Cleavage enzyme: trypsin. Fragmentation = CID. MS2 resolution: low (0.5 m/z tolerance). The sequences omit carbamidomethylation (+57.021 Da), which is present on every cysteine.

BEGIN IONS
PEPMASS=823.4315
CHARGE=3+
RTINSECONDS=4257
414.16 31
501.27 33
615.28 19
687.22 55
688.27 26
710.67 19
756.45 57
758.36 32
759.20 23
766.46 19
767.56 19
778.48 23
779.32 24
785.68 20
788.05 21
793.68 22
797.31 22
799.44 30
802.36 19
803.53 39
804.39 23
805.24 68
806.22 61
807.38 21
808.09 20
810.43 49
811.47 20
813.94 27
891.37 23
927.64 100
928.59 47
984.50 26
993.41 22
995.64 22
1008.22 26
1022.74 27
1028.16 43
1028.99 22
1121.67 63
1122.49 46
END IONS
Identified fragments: y17++ 927.64; y20++ 1121.67; y6 687.22; b18++ 1028.16; y5 501.27; y7 758.36; y4 414.16; b14++ 799.44; y6 isotope 688.27; y14++ 779.32; b16++ 891.37; y18++ 993.41; b5 615.28
Matches:
1) ILEQMPISALEKDEIAWSAPAR: 90%
Monoisotopic mass: 2467.2781 Da; Precursor error: -2.2 ppm; Explained intensity: 38%; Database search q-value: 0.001; Order taken from the database: E3-Q4, P6-S8, A9-E14, A19-R22